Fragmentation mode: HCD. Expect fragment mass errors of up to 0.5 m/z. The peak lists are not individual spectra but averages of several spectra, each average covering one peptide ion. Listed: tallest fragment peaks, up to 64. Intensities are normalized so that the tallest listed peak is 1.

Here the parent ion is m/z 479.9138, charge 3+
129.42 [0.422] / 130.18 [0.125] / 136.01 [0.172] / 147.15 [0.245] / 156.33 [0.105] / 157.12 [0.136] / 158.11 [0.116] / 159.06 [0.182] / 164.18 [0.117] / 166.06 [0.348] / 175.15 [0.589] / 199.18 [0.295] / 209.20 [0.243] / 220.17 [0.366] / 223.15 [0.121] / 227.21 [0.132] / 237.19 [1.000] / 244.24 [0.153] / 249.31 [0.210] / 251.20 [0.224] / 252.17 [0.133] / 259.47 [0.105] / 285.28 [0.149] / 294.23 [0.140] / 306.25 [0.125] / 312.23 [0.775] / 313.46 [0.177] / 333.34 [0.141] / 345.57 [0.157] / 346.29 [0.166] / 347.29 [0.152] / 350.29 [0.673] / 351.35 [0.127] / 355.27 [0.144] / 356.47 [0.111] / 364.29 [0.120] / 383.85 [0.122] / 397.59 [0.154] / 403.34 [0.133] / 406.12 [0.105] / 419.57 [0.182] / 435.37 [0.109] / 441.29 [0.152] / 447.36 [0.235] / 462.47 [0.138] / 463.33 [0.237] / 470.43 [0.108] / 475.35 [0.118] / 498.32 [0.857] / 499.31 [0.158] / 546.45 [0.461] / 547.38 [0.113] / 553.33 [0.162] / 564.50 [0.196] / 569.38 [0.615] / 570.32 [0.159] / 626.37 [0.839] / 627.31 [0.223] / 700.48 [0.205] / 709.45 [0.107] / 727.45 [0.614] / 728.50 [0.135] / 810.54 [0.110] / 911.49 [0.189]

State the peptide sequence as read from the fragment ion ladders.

The 3+ precursor at m/z 479.9138 corresponds to a neutral mass of 1436.720 Da.

y ladder, read from the C-terminal end, beginning with water plus a proton (19.018):
y1 175.15: +156.13 = R
y2 312.23: +137.08 = H
y3 441.29: +129.06 = E
y4 498.32: +57.03 = G
y5 569.38: +71.06 = A
y6 626.37: +56.99 = G
y7 727.45: +101.08 = T
MH+ minus the last y ion: 710.28 = an unread stretch

From a start of one proton (1.007), the b ions read from the N-terminal end:
b2 237.19: +236.18 = a gap that may be H + V (this step gives no order)
b3 350.29: +113.10 = L/I
b4 463.33: +113.04 = L/I
b5 564.50: +101.17 = T

b 564.50 plus y 727.45 differs from the neutral mass plus two protons by 146.78 = possibly F, or M(+15.99)

Sequence with mass gaps: <236.18>LLT<146.78>TGAGEHR. L is written for L/I.

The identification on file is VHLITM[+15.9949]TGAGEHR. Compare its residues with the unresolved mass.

Gap 236.18 -> VH (236.127)
Gap 146.78 -> M[+15.9949] (147.035)
Its calculated mass is 1436.719 Da, and the precursor gives 1436.720.

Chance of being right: 0.99
Ion assignments: 175.15 -> y(1), 209.20 -> a(2), 237.19 -> b(2), 285.28 -> y(5)^2, 294.23 -> y(2)-H2O, 312.23 -> y(2), 350.29 -> b(3), 351.35 -> b(3)+i, 364.29 -> y(7)^2, 435.37 -> b(8)^2 or a(4), 441.29 -> y(3), 463.33 -> b(4), 498.32 -> y(4), 546.45 -> b(5)-H2O, 547.38 -> b(5)-H2O+i, 564.50 -> b(5), 569.38 -> y(5), 570.32 -> y(5)+i, 626.37 -> y(6), 627.31 -> y(6)+i, 727.45 -> y(7), 728.50 -> y(7)+i